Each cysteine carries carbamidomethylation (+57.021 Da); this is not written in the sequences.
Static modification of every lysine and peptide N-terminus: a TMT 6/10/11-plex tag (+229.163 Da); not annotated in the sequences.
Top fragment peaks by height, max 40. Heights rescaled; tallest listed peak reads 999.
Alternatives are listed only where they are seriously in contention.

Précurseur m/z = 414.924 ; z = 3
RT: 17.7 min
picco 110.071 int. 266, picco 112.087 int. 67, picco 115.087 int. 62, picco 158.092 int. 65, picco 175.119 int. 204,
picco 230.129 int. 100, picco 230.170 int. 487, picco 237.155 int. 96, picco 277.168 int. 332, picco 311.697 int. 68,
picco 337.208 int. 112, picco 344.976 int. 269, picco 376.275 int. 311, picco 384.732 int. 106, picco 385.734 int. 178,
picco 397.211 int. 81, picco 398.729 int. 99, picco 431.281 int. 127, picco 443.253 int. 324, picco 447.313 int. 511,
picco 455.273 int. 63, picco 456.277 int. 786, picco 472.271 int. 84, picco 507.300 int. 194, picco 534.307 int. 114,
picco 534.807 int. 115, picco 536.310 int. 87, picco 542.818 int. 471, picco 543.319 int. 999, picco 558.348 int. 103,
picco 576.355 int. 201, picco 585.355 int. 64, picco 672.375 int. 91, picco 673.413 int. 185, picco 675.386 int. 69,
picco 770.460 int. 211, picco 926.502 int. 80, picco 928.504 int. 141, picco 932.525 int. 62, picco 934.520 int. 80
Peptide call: SRPPEAK
ID confidence: very strong
Not ruled out: none
Calculated monoisotopic mass: 1241.7498 Da
Intensity explained: 46%
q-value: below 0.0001
Organism: Mus musculus
Observed mass: 1241.750 Da
Peaks accounted for: 376.275 y1, 447.313 y2, 576.355 y3, 673.413 y4, 337.208 y4^2, 770.460 y5, 385.734 y5^2, 237.155 b2^2, 398.729 b5^2, 558.348 y3-H2O, 455.273 y6-NH3^2, 456.277 b2-NH3, 277.168 b3-NH3^2, 112.087 imm(R-NH3), 230.170 whole tag

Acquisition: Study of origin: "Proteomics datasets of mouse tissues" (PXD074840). Biological source: Mus musculus. Sample details: strain: C57BL/6N; sex: male and female mixed in TMT set. Digested with trypsin. Instrument = Orbitrap Exploris 240; fragmentation = HCD.